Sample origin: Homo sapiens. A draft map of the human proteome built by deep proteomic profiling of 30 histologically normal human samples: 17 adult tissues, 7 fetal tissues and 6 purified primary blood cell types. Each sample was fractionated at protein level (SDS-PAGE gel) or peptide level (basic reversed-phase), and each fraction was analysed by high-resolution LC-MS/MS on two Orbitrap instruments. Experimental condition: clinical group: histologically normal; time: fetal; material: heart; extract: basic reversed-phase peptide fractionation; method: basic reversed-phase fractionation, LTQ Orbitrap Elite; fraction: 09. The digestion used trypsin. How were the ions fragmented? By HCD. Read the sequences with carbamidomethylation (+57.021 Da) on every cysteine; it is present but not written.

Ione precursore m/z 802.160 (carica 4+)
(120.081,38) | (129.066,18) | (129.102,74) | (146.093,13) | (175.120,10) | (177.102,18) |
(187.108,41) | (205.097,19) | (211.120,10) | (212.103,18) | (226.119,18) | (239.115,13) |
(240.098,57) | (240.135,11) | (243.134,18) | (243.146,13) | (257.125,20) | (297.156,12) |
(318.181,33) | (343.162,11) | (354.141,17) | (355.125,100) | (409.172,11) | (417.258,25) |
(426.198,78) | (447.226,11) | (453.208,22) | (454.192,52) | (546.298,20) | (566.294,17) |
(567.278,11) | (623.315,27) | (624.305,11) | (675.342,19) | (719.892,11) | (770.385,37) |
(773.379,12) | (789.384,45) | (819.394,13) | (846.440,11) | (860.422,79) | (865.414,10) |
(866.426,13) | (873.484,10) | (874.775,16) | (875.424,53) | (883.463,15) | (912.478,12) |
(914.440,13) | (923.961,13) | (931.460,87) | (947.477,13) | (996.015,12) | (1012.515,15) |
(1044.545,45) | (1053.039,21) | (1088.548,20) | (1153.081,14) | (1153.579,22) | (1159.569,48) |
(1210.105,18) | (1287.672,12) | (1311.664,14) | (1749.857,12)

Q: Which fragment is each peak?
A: 417.26 is y3, 546.30 is y4, 675.34 is y5, 789.38 is y6, 860.42 is y7, 931.46 is y8, 1044.55 is y9, 1159.57 is y10, 1287.67 is y11, 773.38 is y13²⁺, 1749.86 is y15, 875.42 is y15²⁺, 996.02 is y17²⁺, 1053.04 is y18²⁺, 1088.55 is y19²⁺, 1153.08 is y20²⁺, 1311.66 is y23²⁺, 874.78 is y23³⁺, 912.48 is y24³⁺, 257.13 is b2, 129.10 is y1-H2O, 914.44 is y8-NH3, 866.43 is y15-H2O²⁺, 239.12 is b2-H2O, 240.10 is b2-NH3, 354.14 is b3-H2O, 355.13 is b3-NH3, 453.21 is b4-H2O, 454.19 is b4-NH3, 566.29 is b5-H2O, 567.28 is b5-NH3, 623.32 is b6-H2O, 624.31 is b6-NH3, 770.39 is b7-H2O, 883.46 is b8-H2O, 1012.52 is b9-H2O, 719.89 is b13-H2O²⁺, 177.10 is int GF-CO, 205.10 is int GF, 243.13 is int LE, 243.15 is int NK, 318.18 is int LGF, 343.16 is int QDV, 447.23 is int GFLE, 120.08 is imm. F, 1153.58 is y20²⁺+i

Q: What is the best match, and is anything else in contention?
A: QQDVLGFLEANKIGFEEKDIAANEENRK
Conf.: confident

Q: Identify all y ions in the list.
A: y3, y4, y5, y6, y7, y8, y9, y10, y11, y13, y15, y17, y18, y19, y20, y23 and y24.

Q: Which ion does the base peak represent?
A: Ion: b3-NH3. m/z: 355.125. Corresponds to the first 3 residues (QQD), charge 1+ after loss of ammonia.